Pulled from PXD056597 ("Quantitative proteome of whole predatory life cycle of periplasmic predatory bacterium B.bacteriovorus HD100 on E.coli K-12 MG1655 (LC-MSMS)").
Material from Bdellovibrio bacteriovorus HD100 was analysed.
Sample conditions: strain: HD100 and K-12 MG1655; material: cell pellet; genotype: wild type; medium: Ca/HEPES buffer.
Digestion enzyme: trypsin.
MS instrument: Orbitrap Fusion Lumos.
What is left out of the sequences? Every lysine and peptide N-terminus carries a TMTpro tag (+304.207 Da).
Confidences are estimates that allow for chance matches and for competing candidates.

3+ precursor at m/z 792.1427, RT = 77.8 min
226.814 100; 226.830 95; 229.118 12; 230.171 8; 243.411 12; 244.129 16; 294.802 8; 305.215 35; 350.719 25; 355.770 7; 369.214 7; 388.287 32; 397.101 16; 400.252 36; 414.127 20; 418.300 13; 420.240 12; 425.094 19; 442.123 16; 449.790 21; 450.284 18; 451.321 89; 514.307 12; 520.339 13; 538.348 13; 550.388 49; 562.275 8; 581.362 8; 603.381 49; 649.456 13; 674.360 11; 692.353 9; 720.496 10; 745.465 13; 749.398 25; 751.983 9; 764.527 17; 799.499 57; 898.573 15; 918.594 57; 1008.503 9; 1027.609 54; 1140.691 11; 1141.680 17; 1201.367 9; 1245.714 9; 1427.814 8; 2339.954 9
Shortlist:
* INAPVVEISTQPTAVVK | 99%
Formula: C95[13C]14H186N22[15N]4O31
Monoisotopic mass: 2373.4128 Da
Share of listed intensity explained: 41%
Backbone bonds with an ion: 11 of 16
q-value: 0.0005
Protein match: Uncharacterized protein (Bd2587, Q6MK27)
Observed mass: 2373.406 Da
Stretches of unproven order: N2-A3, P4-V5, S9-Q11, P12-T13
Assignments:
ion	m/z
cleaved tag	305.22
internal-PTAV	369.21
b1	418.30
y1	451.32
y2	550.39
b3	603.38
y3	649.46
y4	720.50
b5	799.50
b6	898.57
y6	918.59
b7	1027.61
b8	1140.69